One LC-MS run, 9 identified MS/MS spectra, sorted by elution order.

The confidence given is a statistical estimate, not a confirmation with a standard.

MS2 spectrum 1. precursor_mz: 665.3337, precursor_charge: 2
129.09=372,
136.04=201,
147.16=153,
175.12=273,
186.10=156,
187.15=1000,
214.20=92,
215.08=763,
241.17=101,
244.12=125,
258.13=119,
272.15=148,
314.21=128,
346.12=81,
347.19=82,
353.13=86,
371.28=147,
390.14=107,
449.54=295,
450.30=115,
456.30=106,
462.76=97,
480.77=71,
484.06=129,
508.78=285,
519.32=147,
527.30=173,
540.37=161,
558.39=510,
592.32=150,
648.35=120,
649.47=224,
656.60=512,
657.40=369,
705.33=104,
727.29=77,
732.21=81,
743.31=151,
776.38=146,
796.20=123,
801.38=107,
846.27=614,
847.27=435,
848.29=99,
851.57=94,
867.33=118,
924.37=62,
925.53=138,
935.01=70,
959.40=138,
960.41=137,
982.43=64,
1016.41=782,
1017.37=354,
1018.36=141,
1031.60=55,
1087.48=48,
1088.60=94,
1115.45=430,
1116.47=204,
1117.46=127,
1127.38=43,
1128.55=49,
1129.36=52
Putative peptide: TLVGICSEHQSR, 0.90
Annotated peaks:
m/z 175.12: y1+
m/z 187.15: a2+
m/z 215.08: b2+
m/z 244.12: y2-H2O+
m/z 314.21: b3+
m/z 353.13: b4-H2O+
m/z 371.28: b4+
m/z 390.14: y3+
m/z 456.30: a5+
m/z 484.06: b5+
m/z 508.78: y9++
m/z 527.30: y4+
m/z 558.39: y10++
m/z 656.60: prec-H2O++
m/z 743.31: y6+
m/z 846.27: y7+
m/z 959.40: y8+
m/z 1016.41: y9+
m/z 1017.37: y9+ M+1
m/z 1115.45: y10+
m/z 1116.47: y10+ M+1
m/z 1127.38: a11+

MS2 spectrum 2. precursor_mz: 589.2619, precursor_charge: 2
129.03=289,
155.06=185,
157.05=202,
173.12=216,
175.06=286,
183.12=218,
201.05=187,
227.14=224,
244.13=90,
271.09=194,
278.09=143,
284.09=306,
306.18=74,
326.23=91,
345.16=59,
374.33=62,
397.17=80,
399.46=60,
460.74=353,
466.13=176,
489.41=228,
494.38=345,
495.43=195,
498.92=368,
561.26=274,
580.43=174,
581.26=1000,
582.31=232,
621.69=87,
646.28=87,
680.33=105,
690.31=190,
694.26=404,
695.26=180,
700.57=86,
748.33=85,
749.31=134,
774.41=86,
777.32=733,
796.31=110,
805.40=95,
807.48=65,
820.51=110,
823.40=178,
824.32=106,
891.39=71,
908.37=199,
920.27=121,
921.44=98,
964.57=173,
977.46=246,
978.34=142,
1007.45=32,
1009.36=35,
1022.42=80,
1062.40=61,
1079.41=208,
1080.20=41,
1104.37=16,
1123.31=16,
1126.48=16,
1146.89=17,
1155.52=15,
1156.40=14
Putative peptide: EAGPELSSECR, 0.90
Annotated peaks:
m/z 157.05: y1-H2O+
m/z 173.12: a2+
m/z 175.06: y1+
m/z 183.12: b2-H2O+
m/z 201.05: b2+
m/z 278.09: y2+
m/z 460.74: y8++
m/z 466.13: b5-H2O+
m/z 489.41: y9++
m/z 494.38: y4+
m/z 580.43: prec-H2O++
m/z 581.26: y5+
m/z 582.31: y5+ M+1
m/z 694.26: y6+
m/z 695.26: y6+ M+1
m/z 805.40: y7-H2O+
m/z 823.40: y7+
m/z 824.32: y7+ M+1
m/z 920.27: y8+
m/z 977.46: y9+
m/z 978.34: y9+ M+1

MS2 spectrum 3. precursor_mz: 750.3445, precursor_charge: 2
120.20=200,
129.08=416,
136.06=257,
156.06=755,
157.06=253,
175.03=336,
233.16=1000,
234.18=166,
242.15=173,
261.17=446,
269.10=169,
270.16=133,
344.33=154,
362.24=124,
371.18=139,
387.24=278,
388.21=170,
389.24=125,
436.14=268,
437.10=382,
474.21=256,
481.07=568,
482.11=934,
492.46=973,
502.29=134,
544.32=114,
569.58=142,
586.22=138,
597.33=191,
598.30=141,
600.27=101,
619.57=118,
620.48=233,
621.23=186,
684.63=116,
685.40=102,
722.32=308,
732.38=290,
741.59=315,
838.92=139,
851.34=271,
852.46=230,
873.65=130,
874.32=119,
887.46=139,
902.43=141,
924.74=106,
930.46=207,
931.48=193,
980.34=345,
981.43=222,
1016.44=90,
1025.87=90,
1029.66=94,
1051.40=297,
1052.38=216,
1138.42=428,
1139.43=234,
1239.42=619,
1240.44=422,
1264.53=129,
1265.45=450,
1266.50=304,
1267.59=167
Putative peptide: LFTSAEETFSHCK, 0.90
Annotated peaks:
m/z 129.08: y1-H2O+
m/z 233.16: a2+
m/z 261.17: b2+
m/z 362.24: b3+
m/z 387.24: y3+
m/z 474.21: y4+
m/z 502.29: b5-H2O+
m/z 620.48: y11++
m/z 621.23: y5+
m/z 722.32: y6+
m/z 741.59: prec-H2O++
m/z 851.34: y7+
m/z 980.34: y8+
m/z 981.43: y8+ M+1
m/z 1051.40: y9+
m/z 1052.38: y9+ M+1
m/z 1138.42: y10+
m/z 1139.43: y10+ M+1
m/z 1239.42: y11+
m/z 1240.44: y11+ M+1

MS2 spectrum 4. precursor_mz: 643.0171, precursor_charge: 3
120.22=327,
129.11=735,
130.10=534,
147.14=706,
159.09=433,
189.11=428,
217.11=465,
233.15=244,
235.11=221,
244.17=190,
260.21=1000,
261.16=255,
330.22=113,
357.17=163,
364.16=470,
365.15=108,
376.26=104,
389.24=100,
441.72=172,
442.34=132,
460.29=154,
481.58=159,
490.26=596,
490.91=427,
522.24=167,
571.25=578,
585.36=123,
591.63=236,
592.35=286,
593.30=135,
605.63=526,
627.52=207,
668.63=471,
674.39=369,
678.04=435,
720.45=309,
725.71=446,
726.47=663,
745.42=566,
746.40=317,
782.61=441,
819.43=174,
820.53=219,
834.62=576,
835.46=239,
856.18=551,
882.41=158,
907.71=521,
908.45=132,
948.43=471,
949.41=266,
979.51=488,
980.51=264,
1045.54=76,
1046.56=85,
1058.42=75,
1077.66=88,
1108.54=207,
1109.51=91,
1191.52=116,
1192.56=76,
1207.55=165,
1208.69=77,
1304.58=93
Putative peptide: LCFLDKVEPHATIAEIK, 0.90
Annotated peaks:
m/z 120.22: immonium F
m/z 129.11: y1-H2O+
m/z 147.14: y1+
m/z 189.11: a2+
m/z 217.11: b2+
m/z 260.21: y2+
m/z 364.16: b3+
m/z 365.15: b3+ M+1
m/z 389.24: y3+
m/z 441.72: y8++
m/z 460.29: y4+
m/z 490.26: y9++
m/z 522.24: y14+++
m/z 571.25: y15+++
m/z 591.63: b10++
m/z 592.35: b5+
m/z 593.30: b5+ M+1
m/z 605.63: y16+++
m/z 627.52: b11++
m/z 668.63: y12++
m/z 674.39: y6+
m/z 678.04: b12++
m/z 720.45: b6+
m/z 725.71: y13++ or b13-H2O++
m/z 745.42: y7+
m/z 746.40: y7+ M+1
m/z 782.61: y14++
m/z 819.43: b7+
m/z 834.62: b15++
m/z 856.18: y15++
m/z 907.71: y16++
m/z 948.43: b8+
m/z 949.41: b8+ M+1
m/z 979.51: y9+
m/z 980.51: y9+ M+1
m/z 1045.54: b9+
m/z 1108.54: y10+
m/z 1109.51: y10+ M+1
m/z 1207.55: y11+
m/z 1208.69: y11+ M+1

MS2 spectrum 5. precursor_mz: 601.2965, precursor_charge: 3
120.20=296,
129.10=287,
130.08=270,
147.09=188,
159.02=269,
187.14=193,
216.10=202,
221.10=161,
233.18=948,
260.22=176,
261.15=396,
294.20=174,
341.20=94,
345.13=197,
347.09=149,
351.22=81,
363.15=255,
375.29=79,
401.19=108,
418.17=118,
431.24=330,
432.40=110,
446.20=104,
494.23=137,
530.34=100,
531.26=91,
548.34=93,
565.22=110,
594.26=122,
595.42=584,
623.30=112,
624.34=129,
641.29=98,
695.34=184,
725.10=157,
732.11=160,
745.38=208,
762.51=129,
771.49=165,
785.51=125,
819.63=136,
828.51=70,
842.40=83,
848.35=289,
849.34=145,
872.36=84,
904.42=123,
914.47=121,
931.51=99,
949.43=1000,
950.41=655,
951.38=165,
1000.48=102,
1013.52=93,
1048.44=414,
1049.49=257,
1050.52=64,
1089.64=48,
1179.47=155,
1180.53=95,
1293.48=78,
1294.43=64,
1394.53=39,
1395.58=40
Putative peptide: IFFTNMVTCSQVHFK, 0.90
Annotated peaks:
m/z 120.20: immonium F
m/z 129.10: y1-H2O+
m/z 147.09: y1+
m/z 216.10: y3++
m/z 233.18: a2+
m/z 261.15: b2+
m/z 294.20: y2+
m/z 418.17: b7-H2O++
m/z 431.24: y3+
m/z 432.40: y3+ M+1
m/z 530.34: y4+
m/z 595.42: prec-H2O+++
m/z 623.30: b5+
m/z 641.29: y5-NH3+
m/z 745.38: y6+
m/z 762.51: y13-H2O++
m/z 771.49: y13++
m/z 828.51: b14++
m/z 848.35: y7+
m/z 849.34: y7+ M+1
m/z 949.43: y8+
m/z 950.41: y8+ M+1
m/z 1048.44: y9+
m/z 1049.49: y9+ M+1
m/z 1179.47: y10+
m/z 1180.53: y10+ M+1
m/z 1293.48: y11+
m/z 1294.43: y11+ M+1
m/z 1394.53: y12+
m/z 1395.58: y12+ M+1

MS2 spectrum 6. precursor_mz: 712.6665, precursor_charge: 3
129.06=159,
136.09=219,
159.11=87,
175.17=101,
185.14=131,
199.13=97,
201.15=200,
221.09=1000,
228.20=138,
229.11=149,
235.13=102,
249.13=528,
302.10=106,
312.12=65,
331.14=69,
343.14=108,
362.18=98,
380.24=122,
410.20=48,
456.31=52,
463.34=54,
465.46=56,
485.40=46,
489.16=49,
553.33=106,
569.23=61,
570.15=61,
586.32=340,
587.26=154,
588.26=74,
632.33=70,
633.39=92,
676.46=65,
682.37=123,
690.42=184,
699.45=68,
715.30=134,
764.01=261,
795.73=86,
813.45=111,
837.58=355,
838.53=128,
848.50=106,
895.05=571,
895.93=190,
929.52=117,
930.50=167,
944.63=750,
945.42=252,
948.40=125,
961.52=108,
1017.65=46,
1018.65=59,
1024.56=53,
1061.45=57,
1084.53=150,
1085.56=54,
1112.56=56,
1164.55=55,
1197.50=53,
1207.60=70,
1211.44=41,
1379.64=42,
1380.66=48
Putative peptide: TFVDFFSQCLHEEYRSK, 0.90
Annotated peaks:
m/z 129.06: y1-H2O+
m/z 136.09: immonium Y
m/z 221.09: a2+
m/z 249.13: b2+
m/z 463.34: b4+
m/z 553.33: y4+
m/z 682.37: y5+
m/z 690.42: y11++
m/z 764.01: y12++
m/z 837.58: y13++
m/z 895.05: y14++
m/z 930.50: y7-H2O+
m/z 944.63: y15++
m/z 948.40: y7+
m/z 1061.45: y8+
m/z 1164.55: y9+
m/z 1379.64: y11+

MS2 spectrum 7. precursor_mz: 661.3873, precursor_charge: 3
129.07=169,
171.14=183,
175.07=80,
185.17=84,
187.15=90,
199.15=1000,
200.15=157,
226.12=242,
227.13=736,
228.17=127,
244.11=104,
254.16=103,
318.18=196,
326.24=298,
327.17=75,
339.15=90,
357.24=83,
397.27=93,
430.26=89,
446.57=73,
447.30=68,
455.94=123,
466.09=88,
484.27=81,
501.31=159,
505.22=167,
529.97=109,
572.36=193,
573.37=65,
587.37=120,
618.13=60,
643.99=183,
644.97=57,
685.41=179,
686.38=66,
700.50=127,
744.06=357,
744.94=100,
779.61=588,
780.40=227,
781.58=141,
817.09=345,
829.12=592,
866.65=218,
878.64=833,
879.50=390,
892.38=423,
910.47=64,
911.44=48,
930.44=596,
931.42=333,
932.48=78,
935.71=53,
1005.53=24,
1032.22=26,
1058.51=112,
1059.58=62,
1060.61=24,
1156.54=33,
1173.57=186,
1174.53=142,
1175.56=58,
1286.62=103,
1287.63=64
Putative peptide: LIVVASLIDKPTNLGGLCR, 0.90
Annotated peaks:
m/z 175.07: y1+
m/z 199.15: a2+
m/z 227.13: b2+
m/z 326.24: b3+
m/z 397.27: a4+
m/z 466.09: y9++
m/z 505.22: y5+
m/z 529.97: y10++
m/z 587.37: y11++
m/z 643.99: y12++
m/z 700.50: y13++
m/z 744.06: y14++
m/z 779.61: y15++
m/z 829.12: y16++
m/z 878.64: y17++
m/z 930.44: y9+
m/z 931.42: y9+ M+1
m/z 1058.51: y10+
m/z 1059.58: y10+ M+1
m/z 1156.54: y11-NH3+
m/z 1173.57: y11+
m/z 1174.53: y11+ M+1
m/z 1286.62: y12+
m/z 1287.63: y12+ M+1

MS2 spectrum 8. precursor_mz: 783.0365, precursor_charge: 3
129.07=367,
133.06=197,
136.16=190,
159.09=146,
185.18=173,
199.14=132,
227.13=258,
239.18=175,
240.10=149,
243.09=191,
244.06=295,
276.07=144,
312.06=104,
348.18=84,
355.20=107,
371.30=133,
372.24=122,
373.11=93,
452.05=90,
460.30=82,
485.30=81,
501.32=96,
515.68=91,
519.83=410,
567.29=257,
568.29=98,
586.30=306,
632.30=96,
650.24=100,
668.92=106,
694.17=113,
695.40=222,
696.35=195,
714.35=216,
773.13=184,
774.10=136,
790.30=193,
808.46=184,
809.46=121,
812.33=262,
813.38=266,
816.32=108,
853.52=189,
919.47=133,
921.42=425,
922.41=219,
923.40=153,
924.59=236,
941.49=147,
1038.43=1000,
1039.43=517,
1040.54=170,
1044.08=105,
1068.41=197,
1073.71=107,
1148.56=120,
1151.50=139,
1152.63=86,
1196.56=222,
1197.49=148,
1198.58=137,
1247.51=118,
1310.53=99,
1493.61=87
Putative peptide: (pyro)-QWHSQSALFQIPEYSMGQAR, 0.90
Modifications: cyclisation to pyroglutamate on the N-terminus; Precursor mass error: +1.1 ppm
Annotated peaks:
m/z 136.16: immonium Y
m/z 159.09: immonium W
m/z 519.83: y9++
m/z 632.30: y6-NH3+ or b5-H2O+
m/z 650.24: b5+
m/z 790.30: b7-H2O+
m/z 808.46: b7+
m/z 809.46: b7+ M+1
m/z 812.33: y7+
m/z 921.42: b8+
m/z 922.41: b8+ M+1
m/z 941.49: y8+
m/z 1038.43: y9+
m/z 1039.43: y9+ M+1
m/z 1068.41: b9+
m/z 1151.50: y10+
m/z 1152.63: y10+ M+1
m/z 1196.56: b10+
m/z 1197.49: b10+ M+1

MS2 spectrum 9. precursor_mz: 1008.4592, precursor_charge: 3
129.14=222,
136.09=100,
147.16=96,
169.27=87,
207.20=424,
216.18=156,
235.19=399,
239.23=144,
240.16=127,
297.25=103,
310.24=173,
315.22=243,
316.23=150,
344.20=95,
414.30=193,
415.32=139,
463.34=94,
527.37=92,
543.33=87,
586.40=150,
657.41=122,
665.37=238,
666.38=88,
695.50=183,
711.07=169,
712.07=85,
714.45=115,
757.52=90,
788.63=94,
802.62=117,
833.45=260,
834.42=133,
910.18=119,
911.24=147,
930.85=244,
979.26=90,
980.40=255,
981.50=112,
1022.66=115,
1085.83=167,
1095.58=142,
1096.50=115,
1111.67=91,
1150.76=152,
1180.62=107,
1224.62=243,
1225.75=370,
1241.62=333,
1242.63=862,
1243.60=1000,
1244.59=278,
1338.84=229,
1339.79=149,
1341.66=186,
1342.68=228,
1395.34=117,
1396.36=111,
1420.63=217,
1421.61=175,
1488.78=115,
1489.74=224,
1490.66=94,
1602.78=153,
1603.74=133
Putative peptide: SFLDDFESKYSFHPVEDFPAPEEYK, 0.99
Modifications: none; Precursor mass error: +0.3 ppm
Annotated peaks:
m/z 129.14: y1-H2O+
m/z 136.09: immonium Y
m/z 147.16: y1+
m/z 207.20: a2+
m/z 235.19: b2+
m/z 310.24: y2+
m/z 463.34: b4+
m/z 665.37: y5+
m/z 666.38: y5+ M+1
m/z 711.07: y12++
m/z 802.62: b13++
m/z 833.45: y7+
m/z 834.42: y7+ M+1
m/z 980.40: y8+
m/z 981.50: y8+ M+1
m/z 1022.66: b17++
m/z 1085.83: y18++
m/z 1095.58: y9+
m/z 1096.50: y9+ M+1
m/z 1224.62: y10+
m/z 1338.84: y22++
m/z 1395.34: y23++
m/z 1420.63: y12+
m/z 1421.61: y12+ M+1

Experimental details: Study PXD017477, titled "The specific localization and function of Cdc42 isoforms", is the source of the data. Source species: Homo sapiens. The study asks whether the two splice isoforms of CDC42, the ubiquitous (CDC42u) and the brain isoform (CDC42b), bind different partners. GFP-tagged constitutively active forms of each isoform, and a GFP-only control, were expressed in HEK cells and pulled down with GFP-Trap beads. Co-precipitated proteins were identified by LC-MS/MS with 4 replicates per condition. GFP-Trap pull-down from transfected HEK cell lysates, on-bead trypsin/LysC digestion, C18 StageTip desalting; nanoLC C18 50 cm, 100 min gradient, Orbitrap Fusion with HCD and ion-trap MS/MS; Sequest HT/Proteome Discoverer search results (.msf). Conditions of this sample: strain: HEK; material: cell lysate; extract: GFP-Trap immunoprecipitation, on-bead trypsin/LysC digest; time: 2 days after transfection. Enzyme: trypsin. The fragmentation method was HCD, and the measurements were made on Orbitrap Fusion. MS2 resolution: low (0.5 m/z tolerance).